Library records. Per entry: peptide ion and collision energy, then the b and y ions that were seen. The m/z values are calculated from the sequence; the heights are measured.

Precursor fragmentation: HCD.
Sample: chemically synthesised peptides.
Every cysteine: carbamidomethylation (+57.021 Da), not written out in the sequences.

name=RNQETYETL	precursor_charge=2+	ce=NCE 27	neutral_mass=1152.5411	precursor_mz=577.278
#mass  INTENSITY (%)  ion
132.102  18  y1
233.150  59  y2
315.154  3  b5++
362.192  3  y3
396.685  2  b6++
399.210  3  b3
461.207  8  b7++
511.731  17  b8++
525.255  1  y4
528.253  12  b4
629.300  34  b5
792.363  46  b6
921.406  100  b7
1022.454  23  b8

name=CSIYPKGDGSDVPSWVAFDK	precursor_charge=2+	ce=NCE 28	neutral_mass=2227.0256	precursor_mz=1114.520
#mass  INTENSITY (%)  ion
147.113  4  y1
248.070  12  b2
262.140  7  y2
361.154  51  b3
409.208  19  y3
480.245  38  y4
524.217  19  b4
579.314  19  y5
765.393  4  y6
825.367  6  b15++
852.915  100  y16++
921.413  17  b8
934.447  49  y17++
949.478  63  y8
990.989  6  y18++
1034.505  5  y19++
1041.467  8  b19++
1048.546  27  y9
1180.494  19  b11
1279.562  31  b12
1307.627  24  y12
1479.675  18  y14
1704.823  23  y16

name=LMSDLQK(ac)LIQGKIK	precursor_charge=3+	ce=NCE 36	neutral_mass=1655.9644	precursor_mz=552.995
#mass  INTENSITY (%)  ion
147.113  33  y1
245.132  23  b2
260.197  29  y2
343.732  2  y6++
388.292  11  y3
429.723  2  b7++
445.313  75  y4
447.191  11  b4
485.326  10  y8++
486.265  3  b8++
549.356  11  y9++
560.275  6  b5
573.372  64  y5
605.898  23  y10++
663.411  13  y11++
686.456  97  y6
688.333  4  b6
699.395  6  b12++
706.927  39  y12++
772.447  12  y13++
799.540  100  y7
858.439  12  b7
969.646  99  y8
1097.704  28  y9
1210.788  7  y10

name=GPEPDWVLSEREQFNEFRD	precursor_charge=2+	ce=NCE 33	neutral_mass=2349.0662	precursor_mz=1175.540
#mass  INTENSITY (%)  ion
155.081  5  b2
284.124  5  b3
290.146  1  y2
437.214  19  y3
496.204  2  b5
566.257  2  y4
620.789  4  y9++
680.300  2  y5
682.283  2  b6
781.352  3  b7
785.368  2  y12++
827.368  3  y6
834.902  2  y13++
894.436  1  b8
927.942  100  y14++
955.427  5  y7
1033.982  54  y16++
1084.469  3  y8
1098.503  7  y17++
1109.022  13  b18++
1147.030  2  y18++
1240.571  3  y9
1395.654  3  b12
1523.713  1  b13
1913.866  2  b16

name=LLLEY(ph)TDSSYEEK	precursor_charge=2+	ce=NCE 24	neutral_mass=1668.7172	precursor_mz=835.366
#mass  INTENSITY (%)  ion
147.113  2  y1
227.175  30  b2
276.155  2  y2
340.259  9  b3
469.302  8  b4
568.261  2  y4
655.293  2  y5
665.740  7  y10++
712.332  7  b5
722.282  100  y11++
742.325  5  y6
778.824  8  y12++
813.379  6  b6
857.352  8  y7
958.400  12  y8
1201.430  22  y9
1330.472  18  y10
1443.556  19  y11

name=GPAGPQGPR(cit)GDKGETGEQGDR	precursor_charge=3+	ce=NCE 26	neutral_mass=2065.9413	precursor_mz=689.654
#mass  INTENSITY (%)  ion
155.081  46  b2
175.119  17  y1
226.119  46  b3
238.117  1  y4++
283.140  48  b4
347.167  2  y3
380.193  4  b5
381.672  4  y7++
474.704  1  y9++
475.226  10  y4
508.251  25  b6
538.752  19  y10++
560.281  2  b12++
565.273  9  b7
588.791  1  b13++
596.265  14  y11++
604.269  2  y5
624.776  45  y12++
653.313  16  b14++
661.290  17  y6
703.837  5  b15++
751.845  30  y14++
762.338  22  y7
780.356  65  y15++
796.869  5  b17++
819.411  6  b9
844.385  8  y16++
891.380  5  y8
892.912  100  y17++
921.422  97  y18++
946.922  13  b20++
948.402  34  y9
956.941  63  y19++
991.459  6  b11
1076.497  2  y10
1248.545  6  y12

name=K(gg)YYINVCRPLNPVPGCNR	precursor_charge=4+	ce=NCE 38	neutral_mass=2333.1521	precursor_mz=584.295
#mass  INTENSITY (%)  ion
136.074  5  Y immonium
175.119  4  y1
289.162  1  y2
302.137  5  y5++
406.208  6  b2
506.214  6  y4
569.272  11  b3
603.267  100  y5
606.303  4  b8++
654.830  2  b9++
682.356  5  b4
711.372  5  b10++
768.393  10  b11++
769.888  1  y13++
796.399  4  b5
895.467  2  b6
1211.599  1  b8

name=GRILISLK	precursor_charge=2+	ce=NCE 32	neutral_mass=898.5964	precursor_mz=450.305
#mass  INTENSITY (%)  ion
147.113  82  y1
214.130  6  b2
260.197  21  y2
320.711  6  b6++
327.214  3  b3
347.229  18  y3
440.298  21  b4
460.313  5  y4
553.382  36  b5
573.397  3  y5
640.414  100  b6
686.481  2  y6
753.498  48  b7

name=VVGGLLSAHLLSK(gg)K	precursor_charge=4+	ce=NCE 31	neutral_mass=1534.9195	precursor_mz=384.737
#mass  INTENSITY (%)  ion
147.113  16  y1
197.127  1  y4+++
199.144  30  b2
256.166  3  b3
313.187  22  b4
389.251  18  y2
420.259  89  y6++
426.271  13  b5
455.777  20  y7++
476.283  47  y3
499.293  100  y8++
555.835  68  y9++
589.367  73  y4
612.377  13  y10++
640.888  15  y11++
669.399  17  y12++
702.451  62  y5
839.510  16  y6
910.547  7  y7
997.579  10  y8
1110.663  1  y9

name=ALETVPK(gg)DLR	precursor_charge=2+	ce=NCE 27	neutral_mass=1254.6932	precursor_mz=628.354
#mass  INTENSITY (%)  ion
175.119  4  y1
185.128  13  b2
288.203  5  y2
314.171  7  b3
371.714  14  y5++
403.230  1  y3
415.219  10  b4
421.248  3  y6++
471.772  2  y7++
514.287  4  b5
536.293  6  y8++
592.835  2  y9++
645.368  2  y4
742.421  100  y5
841.489  9  y6
942.537  17  y7
1071.579  14  y8